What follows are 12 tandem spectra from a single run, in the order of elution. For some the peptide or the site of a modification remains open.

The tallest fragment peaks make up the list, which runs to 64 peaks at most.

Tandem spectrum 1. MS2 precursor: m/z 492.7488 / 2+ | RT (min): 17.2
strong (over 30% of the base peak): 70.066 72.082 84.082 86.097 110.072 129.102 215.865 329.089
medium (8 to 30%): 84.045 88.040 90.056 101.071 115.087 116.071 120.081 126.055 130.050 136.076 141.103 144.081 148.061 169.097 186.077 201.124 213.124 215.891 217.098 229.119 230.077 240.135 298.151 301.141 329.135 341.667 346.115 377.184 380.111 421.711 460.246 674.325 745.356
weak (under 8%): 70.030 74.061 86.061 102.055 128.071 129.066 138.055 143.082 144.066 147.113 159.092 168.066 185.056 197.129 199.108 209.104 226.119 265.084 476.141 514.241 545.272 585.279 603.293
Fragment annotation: 70.066 immonium P; 90.056 y(1); 110.072 immonium H; 115.087 a(2); 136.076 immonium Y; 143.082 b(2); 240.135 b(3); 298.151 y(3); 377.184 int(AAYA); 421.711 y(9) 2+; 545.272 b(6); 603.293 y(6); 674.325 y(7); 745.356 y(8)
Assignment: AAPAAYAAHAA
Assignment confidence: strong
Precursor mass error: +0.6 ppm

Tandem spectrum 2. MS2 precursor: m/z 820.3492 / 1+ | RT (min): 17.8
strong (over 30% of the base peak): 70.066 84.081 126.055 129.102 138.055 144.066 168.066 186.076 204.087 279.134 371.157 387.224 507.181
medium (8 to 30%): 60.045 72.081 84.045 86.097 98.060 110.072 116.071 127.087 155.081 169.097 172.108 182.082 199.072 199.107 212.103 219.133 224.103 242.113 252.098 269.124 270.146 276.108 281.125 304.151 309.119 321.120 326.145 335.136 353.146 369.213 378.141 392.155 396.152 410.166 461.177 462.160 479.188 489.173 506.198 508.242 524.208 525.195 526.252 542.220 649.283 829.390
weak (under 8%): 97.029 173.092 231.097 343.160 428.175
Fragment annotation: 60.045 immonium S; 70.066 immonium P; 84.045 immonium E-H2O; 182.082 y(1); 269.124 b(3); 279.134 y(2); 309.119 b(4)-NH3; 326.145 b(4); 396.152 b(5)-NH3; 524.208 b(6)-H2O; 525.195 b(6)-NH3; 542.220 b(6); 649.283 y(6)
Assignment: NGPGSEPY
Assignment confidence: strong
Precursor mass error: +2.5 ppm
Organism: Hermetia illucens

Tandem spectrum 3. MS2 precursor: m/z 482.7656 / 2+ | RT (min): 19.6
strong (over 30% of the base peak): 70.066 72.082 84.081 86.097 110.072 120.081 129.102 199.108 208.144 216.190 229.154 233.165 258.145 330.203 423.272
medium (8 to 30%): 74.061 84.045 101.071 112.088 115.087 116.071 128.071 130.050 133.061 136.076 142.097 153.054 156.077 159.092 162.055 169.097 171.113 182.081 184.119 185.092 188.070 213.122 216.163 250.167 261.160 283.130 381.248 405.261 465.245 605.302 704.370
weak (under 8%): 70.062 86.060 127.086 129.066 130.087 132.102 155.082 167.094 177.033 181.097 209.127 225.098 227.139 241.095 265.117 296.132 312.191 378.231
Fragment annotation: nothing assigned
Assignment: no confident match

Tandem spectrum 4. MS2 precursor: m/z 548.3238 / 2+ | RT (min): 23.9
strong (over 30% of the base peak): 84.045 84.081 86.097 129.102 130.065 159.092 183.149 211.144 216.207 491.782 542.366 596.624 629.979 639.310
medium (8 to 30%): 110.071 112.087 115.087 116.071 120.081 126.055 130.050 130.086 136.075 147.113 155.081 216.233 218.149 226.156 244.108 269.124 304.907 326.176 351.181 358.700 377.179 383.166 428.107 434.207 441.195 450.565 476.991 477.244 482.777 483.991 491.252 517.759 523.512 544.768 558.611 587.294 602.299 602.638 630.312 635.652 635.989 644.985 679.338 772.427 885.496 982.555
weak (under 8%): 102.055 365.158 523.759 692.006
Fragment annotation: 84.081 immonium K-NH3; 86.097 immonium L/I; 129.102 y(1)-H2O; 130.086 y(1)-NH3; 147.113 y(1); 183.149 a(2); 211.144 b(2); 218.149 y(2); 441.195 int(PLDD); 482.777 y(9)-H2O 2+; 491.782 y(9) 2+; 542.366 y(5); 772.427 y(7); 885.496 y(8); 982.555 y(9)
Assignment: IPLDDPKVAK
Assignment confidence: strong
Precursor mass error: -0.5 ppm
Organism: Hermetia illucens

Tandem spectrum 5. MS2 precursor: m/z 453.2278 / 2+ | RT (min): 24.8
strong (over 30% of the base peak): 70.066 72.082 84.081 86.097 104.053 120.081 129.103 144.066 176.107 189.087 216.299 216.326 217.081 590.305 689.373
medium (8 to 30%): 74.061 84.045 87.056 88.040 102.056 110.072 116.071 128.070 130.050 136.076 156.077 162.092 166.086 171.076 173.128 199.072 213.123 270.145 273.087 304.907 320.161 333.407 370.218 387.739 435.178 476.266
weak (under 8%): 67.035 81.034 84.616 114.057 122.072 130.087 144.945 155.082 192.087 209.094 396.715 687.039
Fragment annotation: 70.066 immonium P; 72.082 immonium V; 74.061 immonium T; 87.056 immonium N; 88.040 a(1); 120.081 immonium F; 166.086 y(1); 189.087 a(2); 199.072 b(2)-H2O; 217.081 b(2); 320.161 y(3); 370.218 int(VNR); 476.266 y(4); 590.305 y(5); 689.373 y(6)
Assignment: DTVNRPGF
Assignment confidence: strong
Precursor mass error: +0.8 ppm
Organism: Hermetia illucens

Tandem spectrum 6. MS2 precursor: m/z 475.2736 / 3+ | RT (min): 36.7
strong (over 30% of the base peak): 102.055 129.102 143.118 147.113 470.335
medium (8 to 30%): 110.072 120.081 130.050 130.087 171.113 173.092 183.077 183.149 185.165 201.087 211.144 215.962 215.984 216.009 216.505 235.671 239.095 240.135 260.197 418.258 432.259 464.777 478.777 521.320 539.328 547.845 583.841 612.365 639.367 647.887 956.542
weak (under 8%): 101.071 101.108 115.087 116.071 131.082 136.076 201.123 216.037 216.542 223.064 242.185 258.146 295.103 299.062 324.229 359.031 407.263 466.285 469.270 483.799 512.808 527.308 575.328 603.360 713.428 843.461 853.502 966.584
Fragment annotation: 101.071 immonium Q; 101.108 immonium K; 102.055 a(1); 120.081 immonium F; 129.102 y(1)-H2O; 130.050 b(1); 130.087 y(1)-NH3; 147.113 y(1); 173.092 a(2); 183.077 b(2)-H2O; 201.087 b(2); 258.146 y(2)-NH3; 432.259 y(10) 3+; 469.270 p-H2O 3+; 483.799 y(7) 2+; 539.328 y(8)-NH3 2+; 547.845 y(8) 2+; 575.328 b(9) 2+; 603.360 y(9)-H2O 2+; 612.365 y(9) 2+; 639.367 y(10)-NH3 2+; 647.887 y(10) 2+; 853.502 y(6); 966.584 y(7)
Assignment: [Acetyl]-SAEKIKRFFQK
Assignment confidence: very strong
Precursor mass error: +0.4 ppm
Organism: Hermetia illucens

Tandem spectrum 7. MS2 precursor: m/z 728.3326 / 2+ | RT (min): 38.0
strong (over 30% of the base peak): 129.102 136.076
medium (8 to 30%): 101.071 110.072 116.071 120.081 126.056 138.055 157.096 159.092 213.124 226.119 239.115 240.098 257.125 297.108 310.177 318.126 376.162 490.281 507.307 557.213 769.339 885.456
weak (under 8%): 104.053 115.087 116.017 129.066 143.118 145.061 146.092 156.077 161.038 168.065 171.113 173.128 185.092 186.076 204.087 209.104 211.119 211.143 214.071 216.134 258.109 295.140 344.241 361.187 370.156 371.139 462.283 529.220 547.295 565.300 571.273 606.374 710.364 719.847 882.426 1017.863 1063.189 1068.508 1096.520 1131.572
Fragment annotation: 101.071 a(1); 104.053 immonium M; 136.076 immonium Y; 159.092 immonium W; 239.115 b(2)-H2O; 240.098 b(2)-NH3; 257.125 b(2); 297.108 y(2); 370.156 b(3)-H2O; 371.139 b(3)-NH3; 376.162 y(6)-H2O 2+; 557.213 b(4)-NH3; 571.273 b(9)-H2O 2+; 769.339 y(6); 882.426 y(7); 1068.508 y(8)
Assignment: QQMWISKQEYD
Assignment confidence: very strong
Precursor mass error: +0.4 ppm

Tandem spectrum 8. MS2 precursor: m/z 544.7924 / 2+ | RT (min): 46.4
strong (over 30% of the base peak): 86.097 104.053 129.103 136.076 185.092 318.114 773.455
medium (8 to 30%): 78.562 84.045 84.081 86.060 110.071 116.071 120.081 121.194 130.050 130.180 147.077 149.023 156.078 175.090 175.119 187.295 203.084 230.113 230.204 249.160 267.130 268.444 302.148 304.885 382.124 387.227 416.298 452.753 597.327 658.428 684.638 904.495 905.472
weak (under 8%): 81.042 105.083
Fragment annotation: 84.045 immonium E-H2O; 84.081 immonium K-NH3; 86.060 a(1); 86.097 immonium L/I; 104.053 immonium M; 175.090 int(AM-CO); 175.119 y(1); 185.092 b(2); 203.084 int(AM); 318.114 int(AMD); 387.227 y(6) 2+; 416.298 y(3); 452.753 y(7) 2+; 658.428 y(5); 773.455 y(6); 904.495 y(7)
Assignment: [Acetyl]-AAMDLELKR
Assignment confidence: strong
Precursor mass error: +0.6 ppm
Organism: Hermetia illucens

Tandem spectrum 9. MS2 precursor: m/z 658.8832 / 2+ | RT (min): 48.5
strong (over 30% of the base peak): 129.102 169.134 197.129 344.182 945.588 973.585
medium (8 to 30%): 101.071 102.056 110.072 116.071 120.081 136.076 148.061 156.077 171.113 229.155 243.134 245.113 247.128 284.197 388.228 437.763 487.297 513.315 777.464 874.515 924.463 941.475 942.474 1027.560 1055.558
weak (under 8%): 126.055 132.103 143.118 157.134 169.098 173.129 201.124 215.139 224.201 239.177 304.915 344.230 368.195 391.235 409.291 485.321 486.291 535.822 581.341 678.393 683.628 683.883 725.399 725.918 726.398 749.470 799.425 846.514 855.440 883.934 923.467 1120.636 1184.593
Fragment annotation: 102.056 immonium E; 148.061 y(1); 169.134 a(2); 197.129 b(2); 247.128 y(2); 344.182 y(3); 437.763 b(8) 2+; 487.297 b(9) 2+; 535.822 b(10) 2+; 581.341 b(5); 678.393 b(6); 749.470 a(7); 777.464 b(7); 874.515 b(8); 945.588 a(9); 973.585 b(9); 1120.636 y(10)
Assignment: VPVERPVPVPVE
Assignment confidence: very strong
Precursor mass error: +1.4 ppm
Organism: Hermetia illucens

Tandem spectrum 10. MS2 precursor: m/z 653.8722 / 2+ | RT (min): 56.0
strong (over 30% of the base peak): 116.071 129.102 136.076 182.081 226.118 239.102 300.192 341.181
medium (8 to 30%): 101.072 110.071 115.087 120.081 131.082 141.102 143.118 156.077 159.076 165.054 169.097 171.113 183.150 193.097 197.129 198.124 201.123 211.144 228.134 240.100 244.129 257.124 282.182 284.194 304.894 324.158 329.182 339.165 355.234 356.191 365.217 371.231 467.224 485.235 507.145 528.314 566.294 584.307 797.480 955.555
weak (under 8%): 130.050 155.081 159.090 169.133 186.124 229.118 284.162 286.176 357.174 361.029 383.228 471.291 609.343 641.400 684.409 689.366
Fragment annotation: 131.082 a(2); 136.076 immonium Y; 159.076 b(2); 182.081 y(1); 239.102 y(2); 329.182 b(4); 955.555 b(11)
Assignment: SAIGVKTLGAGLGY
Assignment confidence: moderate

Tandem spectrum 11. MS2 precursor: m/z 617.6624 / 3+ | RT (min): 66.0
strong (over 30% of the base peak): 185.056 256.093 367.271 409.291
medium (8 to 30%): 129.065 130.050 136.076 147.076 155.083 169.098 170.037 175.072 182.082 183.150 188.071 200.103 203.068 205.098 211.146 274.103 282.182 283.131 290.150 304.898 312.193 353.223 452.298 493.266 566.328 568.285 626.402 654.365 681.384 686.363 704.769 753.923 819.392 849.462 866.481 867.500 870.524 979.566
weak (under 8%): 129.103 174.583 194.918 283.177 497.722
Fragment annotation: 129.065 y(1)-H2O; 130.050 y(1)-NH3; 147.076 y(1); 175.072 a(2); 185.056 b(2)-H2O; 200.103 int(AAG); 203.068 b(2); 256.093 b(3)-H2O; 274.103 b(3); 568.285 y(5); 681.384 y(13)-NH3 2+; 753.923 y(15) 2+; 849.462 y(8)-NH3; 866.481 y(8); 979.566 y(9)
Assignment: DSAAGAATNLLGKLHLGNQ
Assignment confidence: strong
Precursor mass error: +0.4 ppm
Organism: Hermetia illucens

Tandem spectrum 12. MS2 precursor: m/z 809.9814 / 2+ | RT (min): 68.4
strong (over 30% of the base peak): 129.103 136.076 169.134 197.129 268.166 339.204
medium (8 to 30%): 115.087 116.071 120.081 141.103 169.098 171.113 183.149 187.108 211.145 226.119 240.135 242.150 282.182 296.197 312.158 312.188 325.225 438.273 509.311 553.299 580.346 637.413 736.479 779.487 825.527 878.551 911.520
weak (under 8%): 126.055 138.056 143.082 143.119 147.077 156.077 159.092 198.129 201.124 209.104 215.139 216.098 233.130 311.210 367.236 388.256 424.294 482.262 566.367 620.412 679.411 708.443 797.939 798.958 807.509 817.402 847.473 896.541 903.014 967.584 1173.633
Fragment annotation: 171.113 y(2)-H2O; 187.108 a(2); 242.150 y(3)-H2O; 312.158 b(3); 388.256 y(4); 482.262 b(5); 553.299 b(6); 825.527 y(9); 896.541 y(10); 967.584 y(11)
Assignment: DVPVAAVAAPVVAAKAVA
Assignment confidence: moderate

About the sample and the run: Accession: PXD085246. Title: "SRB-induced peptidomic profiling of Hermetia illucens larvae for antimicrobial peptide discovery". The sample was taken from Hermetia illucens. Sample details: material: whole larvae; time: fifth-instar larvae, 24 h after challenge; treatment: untreated control; extract: 8 M urea lysate, ultrafiltration filtrate (peptides). Note that the peptides were measured with no protease digestion. Acquisition details: instrument Q Exactive HF-X, fragmentation HCD.